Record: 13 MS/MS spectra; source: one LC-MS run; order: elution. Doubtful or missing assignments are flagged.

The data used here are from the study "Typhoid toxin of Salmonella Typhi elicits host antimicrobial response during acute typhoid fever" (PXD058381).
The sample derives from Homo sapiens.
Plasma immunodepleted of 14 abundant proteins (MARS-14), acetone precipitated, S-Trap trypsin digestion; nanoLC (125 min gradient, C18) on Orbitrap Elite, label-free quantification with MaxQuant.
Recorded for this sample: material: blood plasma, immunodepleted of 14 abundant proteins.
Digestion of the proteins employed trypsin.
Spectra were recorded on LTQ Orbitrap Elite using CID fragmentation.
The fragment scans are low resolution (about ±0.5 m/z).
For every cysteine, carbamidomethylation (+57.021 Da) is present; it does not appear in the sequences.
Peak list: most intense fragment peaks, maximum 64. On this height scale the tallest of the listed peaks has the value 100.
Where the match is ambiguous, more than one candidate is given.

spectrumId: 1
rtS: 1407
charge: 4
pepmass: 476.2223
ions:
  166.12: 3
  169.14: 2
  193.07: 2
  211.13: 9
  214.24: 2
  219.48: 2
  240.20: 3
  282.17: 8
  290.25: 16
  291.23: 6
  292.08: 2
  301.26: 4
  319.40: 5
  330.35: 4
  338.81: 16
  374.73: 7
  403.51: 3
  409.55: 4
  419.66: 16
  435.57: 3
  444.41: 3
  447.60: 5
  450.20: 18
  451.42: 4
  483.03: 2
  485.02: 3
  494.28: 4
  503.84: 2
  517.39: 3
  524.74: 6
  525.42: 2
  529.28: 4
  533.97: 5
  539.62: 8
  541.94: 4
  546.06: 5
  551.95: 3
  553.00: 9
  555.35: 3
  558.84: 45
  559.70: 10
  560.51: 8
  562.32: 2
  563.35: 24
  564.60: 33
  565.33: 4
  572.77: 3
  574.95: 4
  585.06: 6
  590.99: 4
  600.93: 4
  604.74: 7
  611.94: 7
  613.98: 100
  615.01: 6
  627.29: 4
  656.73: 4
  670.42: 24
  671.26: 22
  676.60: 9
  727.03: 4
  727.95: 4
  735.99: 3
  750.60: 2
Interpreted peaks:
282.17	y5(2+)
338.81	y6(2+)
450.20	y4
553.00	y11(2+)
563.35	y5
564.60	b10(2+)
613.98	b11(2+)
670.42	b12(2+)
676.60	y6
Candidates, best first:
* KCHTCQ(-17.03)NGGTVILMDGK | long shot, 20%
* KCHTCQN(-17.03)GGTVILMDGK | long shot, 20%

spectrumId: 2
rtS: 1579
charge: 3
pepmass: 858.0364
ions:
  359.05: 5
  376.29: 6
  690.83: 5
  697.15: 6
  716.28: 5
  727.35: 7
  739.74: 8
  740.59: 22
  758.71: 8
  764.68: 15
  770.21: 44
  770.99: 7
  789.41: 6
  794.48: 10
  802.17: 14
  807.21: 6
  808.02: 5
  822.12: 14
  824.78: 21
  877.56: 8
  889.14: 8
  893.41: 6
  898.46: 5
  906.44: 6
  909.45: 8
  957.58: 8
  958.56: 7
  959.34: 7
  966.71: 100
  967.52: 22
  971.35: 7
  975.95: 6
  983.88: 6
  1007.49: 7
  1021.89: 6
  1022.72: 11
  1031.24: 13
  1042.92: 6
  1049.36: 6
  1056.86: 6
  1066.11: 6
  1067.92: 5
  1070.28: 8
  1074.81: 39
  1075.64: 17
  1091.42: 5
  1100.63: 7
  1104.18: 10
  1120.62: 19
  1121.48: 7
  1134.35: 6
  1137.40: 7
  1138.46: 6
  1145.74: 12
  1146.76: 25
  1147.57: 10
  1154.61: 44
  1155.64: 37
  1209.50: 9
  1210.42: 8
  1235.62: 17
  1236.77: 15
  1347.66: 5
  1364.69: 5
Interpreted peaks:
376.29	y3
739.74	y12(2+)
770.21	y19(3+)
789.41	y13(2+)
824.78	y20(3+)
966.71	y16(2+)
1007.49	y8-17
1031.24	y17(2+)
1074.81	y18(2+)
1145.74	y19-18(2+)
1154.61	y19(2+)
1209.50	b10
1210.42	b10 iso1
1235.62	y10
1236.77	y10 iso1
Candidates, best first:
* TYCSEPEKVDKD(-18.01)NEDFQESNR | long shot, 35%
* TYCSEPEKVDKDNED(-18.01)FQESNR | long shot, 30%
* TYCSEPEKVDKDNEDFQE(-18.01)SNR | long shot, 10%

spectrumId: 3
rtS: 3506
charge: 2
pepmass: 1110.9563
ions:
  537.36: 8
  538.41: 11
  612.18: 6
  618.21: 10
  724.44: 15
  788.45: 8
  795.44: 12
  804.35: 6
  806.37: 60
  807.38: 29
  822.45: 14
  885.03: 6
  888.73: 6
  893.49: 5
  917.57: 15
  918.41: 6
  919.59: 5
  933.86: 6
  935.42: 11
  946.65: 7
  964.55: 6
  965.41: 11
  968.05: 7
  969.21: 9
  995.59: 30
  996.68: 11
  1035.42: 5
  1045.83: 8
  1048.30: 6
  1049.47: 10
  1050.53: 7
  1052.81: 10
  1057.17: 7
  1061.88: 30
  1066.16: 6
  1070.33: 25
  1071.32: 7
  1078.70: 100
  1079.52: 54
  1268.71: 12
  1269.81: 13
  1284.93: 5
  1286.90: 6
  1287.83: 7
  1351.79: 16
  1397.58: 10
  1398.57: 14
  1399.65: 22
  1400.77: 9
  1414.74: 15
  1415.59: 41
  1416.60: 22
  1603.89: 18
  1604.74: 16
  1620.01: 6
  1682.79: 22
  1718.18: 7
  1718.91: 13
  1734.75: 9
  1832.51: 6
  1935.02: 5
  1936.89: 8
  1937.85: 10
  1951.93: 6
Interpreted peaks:
618.21	b5
788.45	y7-18
804.35	b7-18
806.37	y7
807.38	y7 iso1
822.45	b7
917.57	y8-17
918.41	y8-17 iso1
935.42	b8-18
969.21	y17(2+)
1268.71	y11
1397.58	b12-18
1398.57	b12-17
1399.65	y12
1400.77	y12 iso1
1415.59	b12
1416.60	b12 iso1
1603.89	y14
1604.74	y14 iso1
1682.79	b15
1718.91	y15
1936.89	y17
1937.85	y17 iso1
Candidates, best first:
* M(+15.99)HSMN(+0.98)GFMYGNQPGLTMCK | very likely, 95%
Explained intensity: 42%; Source protein: Ceruloplasmin (CP, P00450)

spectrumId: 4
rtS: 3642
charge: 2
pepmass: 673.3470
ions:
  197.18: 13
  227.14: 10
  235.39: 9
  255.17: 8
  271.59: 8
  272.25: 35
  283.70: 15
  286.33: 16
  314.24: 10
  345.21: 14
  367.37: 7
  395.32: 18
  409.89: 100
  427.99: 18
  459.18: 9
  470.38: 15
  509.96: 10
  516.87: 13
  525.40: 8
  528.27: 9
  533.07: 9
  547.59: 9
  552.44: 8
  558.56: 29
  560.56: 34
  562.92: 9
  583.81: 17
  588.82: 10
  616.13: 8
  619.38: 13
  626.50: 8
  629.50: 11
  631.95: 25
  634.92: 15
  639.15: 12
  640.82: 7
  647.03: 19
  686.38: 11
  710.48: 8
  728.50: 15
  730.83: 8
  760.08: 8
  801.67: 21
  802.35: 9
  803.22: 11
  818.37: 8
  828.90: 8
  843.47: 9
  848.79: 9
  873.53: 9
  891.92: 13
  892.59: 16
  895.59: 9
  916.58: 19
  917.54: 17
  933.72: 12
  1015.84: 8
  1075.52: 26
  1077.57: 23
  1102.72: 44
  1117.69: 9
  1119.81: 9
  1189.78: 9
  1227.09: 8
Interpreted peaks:
227.14	b2
255.17	y2-17
272.25	y2
286.33	a3
314.24	b3
345.21	y5(2+)
395.32	b4-18
409.89	y6(2+)
516.87	y8(2+)
528.27	b5
560.56	y9(2+)
639.15	b6-18
818.37	y6
Candidates, best first:
* (+27.99)-VVSVDENFRPR | very likely, 90%
Explained intensity: 30%; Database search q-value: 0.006; Source protein: Pregnancy zone protein (PZP, P20742)

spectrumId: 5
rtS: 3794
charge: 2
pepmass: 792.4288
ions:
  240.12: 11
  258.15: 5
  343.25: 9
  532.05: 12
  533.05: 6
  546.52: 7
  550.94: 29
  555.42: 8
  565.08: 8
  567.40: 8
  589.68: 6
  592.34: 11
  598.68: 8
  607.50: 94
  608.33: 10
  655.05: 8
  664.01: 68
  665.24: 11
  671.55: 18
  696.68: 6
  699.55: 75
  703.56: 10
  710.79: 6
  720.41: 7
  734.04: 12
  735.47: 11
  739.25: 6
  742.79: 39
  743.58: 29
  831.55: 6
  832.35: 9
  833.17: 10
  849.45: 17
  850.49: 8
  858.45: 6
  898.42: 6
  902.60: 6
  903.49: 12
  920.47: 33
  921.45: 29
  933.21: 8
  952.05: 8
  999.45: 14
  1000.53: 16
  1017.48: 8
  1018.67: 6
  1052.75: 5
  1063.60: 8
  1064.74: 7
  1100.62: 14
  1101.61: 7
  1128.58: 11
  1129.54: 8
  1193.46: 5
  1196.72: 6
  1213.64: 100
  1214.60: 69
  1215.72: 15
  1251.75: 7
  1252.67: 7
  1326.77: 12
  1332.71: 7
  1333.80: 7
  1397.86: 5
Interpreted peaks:
240.12	b3-18
258.15	b3
343.25	a4
550.94	y10(2+)
567.40	b6
592.34	y5
607.50	y11(2+)
664.01	y12(2+)
699.55	y13(2+)
720.41	y6
734.04	y14-18(2+)
735.47	b8
742.79	y14(2+)
831.55	y7-18
832.35	y7-17
849.45	y7
850.49	y7 iso1
902.60	y8-18
903.49	y8-17
920.47	y8
999.45	y9-18
1000.53	y9-17
1017.48	y9
1018.67	y9 iso1
1100.62	y10
1101.61	y10 iso1
1196.72	y11-17
1213.64	y11
1214.60	y11 iso1
1251.75	b13
1326.77	y12
1397.86	y13
Candidates, best first:
* VSALLT(-18.01)PAEQTGTWK | very likely, 90%
Explained intensity: 71%; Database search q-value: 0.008; Source protein: Apolipoprotein B-100 (APOB, P04114)

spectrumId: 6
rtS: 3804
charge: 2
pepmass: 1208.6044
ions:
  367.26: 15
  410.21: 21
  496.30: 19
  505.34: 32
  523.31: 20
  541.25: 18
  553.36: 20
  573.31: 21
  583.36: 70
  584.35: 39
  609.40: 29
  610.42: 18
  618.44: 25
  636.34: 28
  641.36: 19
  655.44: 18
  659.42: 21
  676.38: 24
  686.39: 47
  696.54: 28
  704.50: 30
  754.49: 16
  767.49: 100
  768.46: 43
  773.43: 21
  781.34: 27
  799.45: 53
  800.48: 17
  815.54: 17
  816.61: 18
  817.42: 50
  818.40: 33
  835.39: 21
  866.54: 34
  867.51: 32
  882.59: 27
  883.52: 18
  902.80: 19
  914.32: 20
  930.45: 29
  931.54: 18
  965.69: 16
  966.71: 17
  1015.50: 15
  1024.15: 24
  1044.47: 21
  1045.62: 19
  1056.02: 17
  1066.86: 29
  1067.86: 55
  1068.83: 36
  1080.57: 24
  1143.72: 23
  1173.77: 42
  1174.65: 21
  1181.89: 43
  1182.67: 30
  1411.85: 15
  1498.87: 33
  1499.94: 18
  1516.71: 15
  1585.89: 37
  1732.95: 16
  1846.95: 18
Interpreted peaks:
553.36	b5-17
583.36	y5
609.40	b6-18
696.54	y6
767.49	y7
768.46	y7 iso1
866.54	y8
965.69	y9
1066.86	y10
1080.57	y21(2+)
1181.89	y11
1411.85	y13
1498.87	y14
1499.94	y14 iso1
1585.89	y15
1732.95	y16
1846.95	y18
Candidates, best first:
* QQNAQGGFSSTQ(+0.98)DTVVALHALSR | likely, 70%

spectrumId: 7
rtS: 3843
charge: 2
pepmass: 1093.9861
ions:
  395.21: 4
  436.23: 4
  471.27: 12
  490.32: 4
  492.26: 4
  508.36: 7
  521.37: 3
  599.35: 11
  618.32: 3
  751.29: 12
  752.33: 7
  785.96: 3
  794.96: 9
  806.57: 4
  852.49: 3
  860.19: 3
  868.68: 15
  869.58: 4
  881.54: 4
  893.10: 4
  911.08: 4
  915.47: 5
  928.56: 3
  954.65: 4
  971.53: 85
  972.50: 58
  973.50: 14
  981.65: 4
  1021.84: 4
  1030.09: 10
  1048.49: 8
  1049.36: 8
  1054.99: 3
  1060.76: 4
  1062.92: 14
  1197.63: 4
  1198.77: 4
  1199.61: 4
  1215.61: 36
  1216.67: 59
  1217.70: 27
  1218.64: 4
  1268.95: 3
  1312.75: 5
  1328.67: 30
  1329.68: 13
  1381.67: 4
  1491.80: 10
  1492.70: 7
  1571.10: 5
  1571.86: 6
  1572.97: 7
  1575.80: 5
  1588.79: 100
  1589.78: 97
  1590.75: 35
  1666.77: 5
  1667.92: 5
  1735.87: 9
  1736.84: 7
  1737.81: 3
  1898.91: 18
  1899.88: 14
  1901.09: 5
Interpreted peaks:
395.21	y3
492.26	y4-17
599.35	b4
751.29	y6
752.33	y6 iso1
785.96	y13-18(2+)
794.96	y13(2+)
868.68	y14(2+)
971.53	y8
1030.09	y16(2+)
1197.63	y10-18
1199.61	b9-17
1215.61	y10
1216.67	b9
1217.70	b9 iso1
1328.67	y11
1329.68	y11 iso1
1491.80	y12
1492.70	y12 iso1
1571.86	y13-17
1572.97	y13-17 iso1
1588.79	y13
1589.78	y13 iso1
1735.87	y14
1736.84	y14 iso1
1898.91	y15
1899.88	y15 iso1
Candidates, best first:
* KCYFPYLEN(+0.98)GYNQNYGR | near certain, 99%
Explained intensity: 69%

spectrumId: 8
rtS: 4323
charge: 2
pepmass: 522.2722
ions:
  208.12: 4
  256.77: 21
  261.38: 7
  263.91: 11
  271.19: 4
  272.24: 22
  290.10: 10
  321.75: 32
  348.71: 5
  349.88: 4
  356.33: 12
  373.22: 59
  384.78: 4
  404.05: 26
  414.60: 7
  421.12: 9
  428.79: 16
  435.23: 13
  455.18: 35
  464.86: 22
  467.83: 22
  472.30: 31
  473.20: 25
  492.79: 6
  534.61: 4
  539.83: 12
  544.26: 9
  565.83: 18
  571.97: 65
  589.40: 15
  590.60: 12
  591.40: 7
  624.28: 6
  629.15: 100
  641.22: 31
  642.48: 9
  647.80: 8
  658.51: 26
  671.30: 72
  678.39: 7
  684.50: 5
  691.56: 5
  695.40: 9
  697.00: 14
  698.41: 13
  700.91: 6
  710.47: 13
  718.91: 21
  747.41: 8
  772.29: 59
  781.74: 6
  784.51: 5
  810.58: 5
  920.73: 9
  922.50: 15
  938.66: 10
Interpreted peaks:
272.24	y2
373.22	y3
455.18	b4-18
472.30	y4
473.20	b4
544.26	a5
671.30	b6
772.29	b7
Candidates, best first:
* (+27.99)-DISEVVTPR | very likely, 85%
Explained intensity: 31%; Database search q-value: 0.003; Source protein: Complement factor B (CFB, P00751)

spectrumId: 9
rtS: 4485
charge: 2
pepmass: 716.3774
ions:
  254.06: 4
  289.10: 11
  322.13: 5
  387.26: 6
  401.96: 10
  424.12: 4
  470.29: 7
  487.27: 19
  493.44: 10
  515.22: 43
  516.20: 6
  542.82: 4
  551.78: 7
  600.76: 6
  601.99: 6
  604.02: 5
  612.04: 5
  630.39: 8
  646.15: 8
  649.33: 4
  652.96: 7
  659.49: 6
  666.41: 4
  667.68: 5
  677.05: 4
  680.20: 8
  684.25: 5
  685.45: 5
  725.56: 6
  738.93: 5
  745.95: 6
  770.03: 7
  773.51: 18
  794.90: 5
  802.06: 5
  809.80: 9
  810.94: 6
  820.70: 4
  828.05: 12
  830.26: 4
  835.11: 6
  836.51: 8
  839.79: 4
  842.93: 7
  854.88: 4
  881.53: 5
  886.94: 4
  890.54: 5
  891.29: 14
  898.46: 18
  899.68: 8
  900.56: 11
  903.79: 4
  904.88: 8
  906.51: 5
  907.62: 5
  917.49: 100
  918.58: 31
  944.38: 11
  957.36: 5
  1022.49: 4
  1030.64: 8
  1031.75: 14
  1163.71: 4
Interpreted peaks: -
Candidates, best first: no confident match

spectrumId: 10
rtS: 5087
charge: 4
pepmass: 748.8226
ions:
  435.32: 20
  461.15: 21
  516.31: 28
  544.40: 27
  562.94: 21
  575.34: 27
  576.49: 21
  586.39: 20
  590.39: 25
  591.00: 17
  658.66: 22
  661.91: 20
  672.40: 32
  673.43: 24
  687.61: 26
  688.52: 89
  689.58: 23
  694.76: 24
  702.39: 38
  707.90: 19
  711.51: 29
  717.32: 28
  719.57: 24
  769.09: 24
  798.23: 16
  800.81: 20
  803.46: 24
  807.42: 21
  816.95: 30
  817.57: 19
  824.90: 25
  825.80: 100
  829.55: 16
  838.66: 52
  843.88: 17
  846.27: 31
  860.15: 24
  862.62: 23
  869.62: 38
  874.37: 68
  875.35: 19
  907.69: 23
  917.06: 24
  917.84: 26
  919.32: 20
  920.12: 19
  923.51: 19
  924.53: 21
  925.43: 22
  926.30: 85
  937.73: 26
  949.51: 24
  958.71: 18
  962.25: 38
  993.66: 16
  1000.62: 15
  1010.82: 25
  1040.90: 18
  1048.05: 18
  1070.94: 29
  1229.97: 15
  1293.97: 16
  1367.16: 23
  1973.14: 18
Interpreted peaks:
575.34	y5
590.39	y10(2+)
688.52	y6
689.58	y6 iso1
817.57	y7
825.80	b15(2+) or y14(2+)
860.15	y15-18(2+)
907.69	b16(2+)
917.06	y16-18(2+)
926.30	y16(2+)
1367.16	b24(2+)
Candidates, best first:
* SDFASNCCSINSPPLYCDSEIDAELK | toss-up, 60%

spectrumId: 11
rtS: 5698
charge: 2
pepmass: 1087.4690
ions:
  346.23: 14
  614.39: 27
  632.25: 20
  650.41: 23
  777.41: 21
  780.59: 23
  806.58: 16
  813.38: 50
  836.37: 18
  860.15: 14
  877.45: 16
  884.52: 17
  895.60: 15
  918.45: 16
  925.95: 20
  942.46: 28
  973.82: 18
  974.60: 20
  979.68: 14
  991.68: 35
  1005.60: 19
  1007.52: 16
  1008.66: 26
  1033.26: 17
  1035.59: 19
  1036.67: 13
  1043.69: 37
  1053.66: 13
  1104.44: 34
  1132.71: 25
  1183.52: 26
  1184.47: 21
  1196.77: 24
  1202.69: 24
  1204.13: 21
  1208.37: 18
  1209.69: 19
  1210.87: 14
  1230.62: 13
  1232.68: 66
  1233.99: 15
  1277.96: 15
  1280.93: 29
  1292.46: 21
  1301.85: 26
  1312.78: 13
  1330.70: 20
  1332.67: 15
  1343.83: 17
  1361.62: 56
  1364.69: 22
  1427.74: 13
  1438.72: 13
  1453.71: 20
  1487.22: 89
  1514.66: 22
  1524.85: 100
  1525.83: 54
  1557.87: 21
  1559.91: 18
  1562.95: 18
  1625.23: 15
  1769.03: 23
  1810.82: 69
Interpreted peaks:
346.23	a4 or y3-18
632.25	y6-18
650.41	y6
813.38	y7
942.46	y8
974.60	b9-17
991.68	b9
1104.44	b10
1183.52	y10
1184.47	y10 iso1
1232.68	b11
1330.70	y11
1361.62	b12
1427.74	y12-18
1524.85	b13
1525.83	b13 iso1
1559.91	y13
1810.82	b16
Candidates, best first:
* AACAQLNDFLQEYGTQGCQ | very likely, 90%
Explained intensity: 41%; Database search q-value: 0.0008

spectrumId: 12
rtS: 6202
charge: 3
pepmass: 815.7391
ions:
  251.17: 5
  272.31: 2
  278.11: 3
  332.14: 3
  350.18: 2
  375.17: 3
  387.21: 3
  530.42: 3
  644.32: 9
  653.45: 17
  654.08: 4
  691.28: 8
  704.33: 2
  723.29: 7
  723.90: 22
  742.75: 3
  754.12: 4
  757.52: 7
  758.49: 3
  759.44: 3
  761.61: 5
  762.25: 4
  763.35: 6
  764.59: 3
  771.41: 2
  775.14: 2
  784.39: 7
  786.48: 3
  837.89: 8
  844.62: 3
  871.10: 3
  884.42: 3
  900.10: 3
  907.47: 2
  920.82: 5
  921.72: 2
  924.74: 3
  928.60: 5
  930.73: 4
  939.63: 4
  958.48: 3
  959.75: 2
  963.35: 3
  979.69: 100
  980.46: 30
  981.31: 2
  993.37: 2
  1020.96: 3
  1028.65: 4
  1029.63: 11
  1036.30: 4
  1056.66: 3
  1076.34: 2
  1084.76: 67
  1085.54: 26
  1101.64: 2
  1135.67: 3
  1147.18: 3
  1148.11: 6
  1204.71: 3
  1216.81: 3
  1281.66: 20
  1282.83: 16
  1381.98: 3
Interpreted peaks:
272.31	y2
278.11	b2
375.17	b3
644.32	a6
653.45	y18(3+)
691.28	y19(3+)
837.89	y15(2+)
979.69	y18(2+)
1036.30	y19(2+)
1084.76	y20(2+)
Candidates, best first:
* YNPIPSVQLMGN(+0.98)GFHFLAGEPR | likely, 65%
* YNPIPSVQ(+0.98)LMGNGFHFLAGEPR | long shot, 10%

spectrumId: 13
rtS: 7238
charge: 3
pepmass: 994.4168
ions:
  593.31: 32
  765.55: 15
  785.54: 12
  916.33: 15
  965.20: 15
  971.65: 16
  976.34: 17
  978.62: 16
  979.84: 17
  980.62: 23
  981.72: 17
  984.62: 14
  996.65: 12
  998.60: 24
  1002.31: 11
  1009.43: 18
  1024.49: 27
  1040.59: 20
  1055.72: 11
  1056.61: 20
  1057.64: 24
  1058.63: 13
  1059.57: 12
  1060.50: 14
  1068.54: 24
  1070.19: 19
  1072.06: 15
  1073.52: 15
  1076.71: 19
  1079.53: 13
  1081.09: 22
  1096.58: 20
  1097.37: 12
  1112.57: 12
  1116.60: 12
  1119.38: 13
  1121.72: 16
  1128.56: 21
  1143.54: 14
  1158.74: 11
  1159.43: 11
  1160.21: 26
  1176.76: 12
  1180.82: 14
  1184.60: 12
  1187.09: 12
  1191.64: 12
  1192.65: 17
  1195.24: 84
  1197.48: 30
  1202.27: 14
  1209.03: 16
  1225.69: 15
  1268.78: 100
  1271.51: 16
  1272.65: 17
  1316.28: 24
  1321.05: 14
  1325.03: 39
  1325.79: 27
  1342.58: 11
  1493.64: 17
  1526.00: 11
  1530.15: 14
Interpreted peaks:
593.31	y5
785.54	b14(2+)
1081.09	b19(2+)
1195.24	b21(2+)
1268.78	b22(2+)
1271.51	b11
1325.03	b23(2+)
1342.58	b12
Candidates, best first:
* DTTCSSCQAFLANLDEFAEDIFLN(-17.03)GC | toss-up, 40%